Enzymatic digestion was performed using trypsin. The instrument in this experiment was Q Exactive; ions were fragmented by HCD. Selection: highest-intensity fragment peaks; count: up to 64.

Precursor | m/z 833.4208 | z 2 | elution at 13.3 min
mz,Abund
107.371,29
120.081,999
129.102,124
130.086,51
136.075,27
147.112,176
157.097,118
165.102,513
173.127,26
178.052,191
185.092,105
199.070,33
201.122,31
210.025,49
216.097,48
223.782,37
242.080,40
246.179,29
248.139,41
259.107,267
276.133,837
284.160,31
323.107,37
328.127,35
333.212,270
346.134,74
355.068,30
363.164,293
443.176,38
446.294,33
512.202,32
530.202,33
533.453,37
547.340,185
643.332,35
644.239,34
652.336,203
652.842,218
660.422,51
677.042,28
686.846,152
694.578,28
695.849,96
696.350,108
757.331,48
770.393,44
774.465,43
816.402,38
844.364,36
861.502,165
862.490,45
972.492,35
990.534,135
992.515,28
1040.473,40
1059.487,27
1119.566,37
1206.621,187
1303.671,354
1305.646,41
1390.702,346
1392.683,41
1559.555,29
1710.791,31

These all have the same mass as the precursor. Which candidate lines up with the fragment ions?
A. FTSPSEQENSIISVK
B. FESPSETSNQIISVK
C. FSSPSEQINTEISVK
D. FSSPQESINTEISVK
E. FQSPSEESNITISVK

Choice E (FQSPSEESNITISVK).

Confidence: 99%
Identified fragments:
- imm(F), 120.081
- y1-H2O, 129.102
- y1-NH3, 130.086
- y1, 147.112
- internal-SP-CO, 157.097
- internal-IS-CO, 173.127
- internal-SP, 185.092
- internal-IS, 201.122
- internal-QS, 216.097
- y2, 246.179
- a2, 248.139
- b2-NH3, 259.107
- b2, 276.133
- y3, 333.212
- b3-NH3, 346.134
- b3, 363.164
- internal-PSEE, 443.176
- y4, 446.294
- internal-PSEES, 530.202
- y5, 547.340
- y12-H2O++, 643.332
- y12++, 652.336
- y12++ isotope, 652.842
- y6, 660.422
- y13-H2O++, 686.846
- y13++, 695.849
- y13++ isotope, 696.350
- y7, 774.465
- y8, 861.502
- y9, 990.534
- y10, 1119.566
- y11, 1206.621
- y12, 1303.671
- y13, 1390.702